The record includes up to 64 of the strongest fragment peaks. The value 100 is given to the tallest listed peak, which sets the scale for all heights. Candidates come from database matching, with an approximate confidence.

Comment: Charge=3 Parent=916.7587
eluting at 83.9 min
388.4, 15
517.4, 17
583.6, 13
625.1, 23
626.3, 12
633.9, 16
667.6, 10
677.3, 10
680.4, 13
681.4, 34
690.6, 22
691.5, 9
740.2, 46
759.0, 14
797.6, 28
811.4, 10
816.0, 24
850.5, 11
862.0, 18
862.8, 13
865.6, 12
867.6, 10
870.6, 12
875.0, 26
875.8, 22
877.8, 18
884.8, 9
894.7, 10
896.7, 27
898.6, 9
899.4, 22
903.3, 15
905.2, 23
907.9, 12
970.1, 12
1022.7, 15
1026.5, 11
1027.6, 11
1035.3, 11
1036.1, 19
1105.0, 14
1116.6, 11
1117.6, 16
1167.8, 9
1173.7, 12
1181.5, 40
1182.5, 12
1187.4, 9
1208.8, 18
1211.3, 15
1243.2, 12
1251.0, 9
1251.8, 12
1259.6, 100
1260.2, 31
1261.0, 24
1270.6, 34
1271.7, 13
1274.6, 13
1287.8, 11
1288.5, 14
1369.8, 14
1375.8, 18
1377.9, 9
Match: HAHLTDTEIM(ox)TLVDETNMYEGVGR - 98%
Modifications: oxidation on M10
Molecular formula: C115H182N32O42S2
Theoretical neutral mass: 2747.2531 Da
Mass error: +0.4 ppm
Backbone bonds with an ion: 11 of 23
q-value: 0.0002
From protein: Prefoldin subunit 1 (PFDN1, O60925)
Species: Homo sapiens
Neutral mass: 2747.254 Da
Residues the ladder does not order: H1-M10, T16-N17, G21-G23
Explained peaks:
388.4, 15 <y4>
517.4, 17 <y5>
583.6, 13 <b10 2+>
625.1, 23 <unassigned>
626.3, 12 <unassigned>
633.9, 16 <b11 2+>
667.6, 10 <unassigned>
677.3, 10 <unassigned>
680.4, 13 <y6>
681.4, 34 <b12-H2O 2+>
690.6, 22 <b12 2+ or b18 3+>
691.5, 9 <unassigned>
740.2, 46 <b13 2+>
759.0, 14 <unassigned>
797.6, 28 <b14 2+>
811.4, 10 <y7>
816.0, 24 <unassigned>
850.5, 11 <unassigned>
862.0, 18 <b15 2+>
862.8, 13 <unassigned>
865.6, 12 <unassigned>
867.6, 10 <unassigned>
870.6, 12 <unassigned>
875.0, 26 <unassigned>
875.8, 22 <unassigned>
877.8, 18 <unassigned>
884.8, 9 <unassigned>
894.7, 10 <unassigned>
896.7, 27 <unassigned>
898.6, 9 <unassigned>
899.4, 22 <unassigned>
903.3, 15 <unassigned>
905.2, 23 <unassigned>
907.9, 12 <unassigned>
970.1, 12 <unassigned>
1022.7, 15 <unassigned>
1026.5, 11 <y9>
1027.6, 11 <unassigned>
1035.3, 11 <b18 2+>
1036.1, 19 <unassigned>
1105.0, 14 <unassigned>
1116.6, 11 <b19 2+>
1117.6, 16 <unassigned>
1167.8, 9 <unassigned>
1173.7, 12 <unassigned>
1181.5, 40 <b20 2+>
1182.5, 12 <unassigned>
1187.4, 9 <unassigned>
1208.8, 18 <unassigned>
1211.3, 15 <unassigned>
1243.2, 12 <unassigned>
1251.0, 9 <unassigned>
1251.8, 12 <unassigned>
1259.6, 100 <unassigned>
1260.2, 31 <unassigned>
1261.0, 24 <unassigned>
1270.6, 34 <y11>
1271.7, 13 <y11 13C>
1274.6, 13 <unassigned>
1287.8, 11 <b23 2+>
1288.5, 14 <unassigned>
1369.8, 14 <y12>
1375.8, 18 <unassigned>
1377.9, 9 <unassigned>

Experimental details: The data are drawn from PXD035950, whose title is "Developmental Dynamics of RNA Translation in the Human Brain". The biological material was derived from Homo sapiens. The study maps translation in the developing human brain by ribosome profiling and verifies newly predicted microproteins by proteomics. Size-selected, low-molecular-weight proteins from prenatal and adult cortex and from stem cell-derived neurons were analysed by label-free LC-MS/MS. Protein digestion was performed with trypsin. Instrument = LTQ Orbitrap Velos; fragmentation = CID. Fragments were measured at unit resolution, so match them within 0.5 m/z.